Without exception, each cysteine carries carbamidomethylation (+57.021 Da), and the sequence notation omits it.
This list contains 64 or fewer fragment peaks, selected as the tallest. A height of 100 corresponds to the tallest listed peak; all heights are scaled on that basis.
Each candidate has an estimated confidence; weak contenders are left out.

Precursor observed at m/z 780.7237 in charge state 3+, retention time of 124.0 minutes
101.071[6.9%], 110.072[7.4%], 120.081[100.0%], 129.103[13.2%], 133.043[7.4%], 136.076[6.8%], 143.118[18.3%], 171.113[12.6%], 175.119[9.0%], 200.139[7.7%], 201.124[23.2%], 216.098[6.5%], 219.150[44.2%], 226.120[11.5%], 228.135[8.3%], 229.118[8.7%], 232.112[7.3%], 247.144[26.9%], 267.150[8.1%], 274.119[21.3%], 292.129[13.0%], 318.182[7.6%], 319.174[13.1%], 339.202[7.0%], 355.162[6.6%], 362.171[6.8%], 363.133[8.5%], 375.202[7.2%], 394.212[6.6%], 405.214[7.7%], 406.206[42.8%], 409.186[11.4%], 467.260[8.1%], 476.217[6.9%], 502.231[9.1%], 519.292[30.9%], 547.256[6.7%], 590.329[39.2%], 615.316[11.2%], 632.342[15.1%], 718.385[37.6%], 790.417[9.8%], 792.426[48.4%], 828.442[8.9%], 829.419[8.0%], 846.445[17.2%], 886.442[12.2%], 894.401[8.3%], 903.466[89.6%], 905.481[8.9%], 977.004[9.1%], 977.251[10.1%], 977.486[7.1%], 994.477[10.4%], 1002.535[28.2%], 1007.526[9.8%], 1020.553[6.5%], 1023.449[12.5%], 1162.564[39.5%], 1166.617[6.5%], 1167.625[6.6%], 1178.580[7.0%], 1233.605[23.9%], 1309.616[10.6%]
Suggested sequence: GSFINISQM(ox)IACVGQQAISGSR (confident)
Chemical formula: C97H162N30O33S2 | Calculated mass: 2339.1362 Da | Precursor error: +5.6 ppm | Backbone bonds with an ion: 15 of 21 | Source protein: DNA-directed RNA polymerase III subunit RPC1 (POLR3A, O14802) | Protein positions: 787-808 | Order not fixed by the main ion series: G1-F3, N5-I6, S7-M9, G20-S21
Annotated peaks: 101.07 = immonium Q, 120.08 = immonium F, 133.04 = immonium C(cam), 175.12 = y1, 200.14 = IN-CO internal, 201.12 = IS internal, 216.10 = SQ internal, 228.14 = IN internal, 274.12 = b3-H2O, 292.13 = b3, 319.17 = y3, 363.13 = SQM(ox) internal, 375.20 = FIN internal, 405.21 = b4, 406.21 = y4, 476.22 = ISQM(ox) internal, 502.23 = b5-NH3, 519.29 = y5, 590.33 = y6, 615.32 = b6-NH3, 632.34 = b6, 718.39 = y7, 828.44 = y8-H2O, 829.42 = b8-H2O, 846.45 = y8, 886.44 = y9-NH3, 903.47 = y9, 994.48 = b9, 1002.54 = y10, 1162.56 = y11, 1178.58 = b11, 1233.61 = y12

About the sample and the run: The specimen is from Homo sapiens. Conditions of this sample: strain: HEK293; material: cells; fraction: 14. Protein cleavage by trypsin. Spectra were acquired by HCD fragmentation.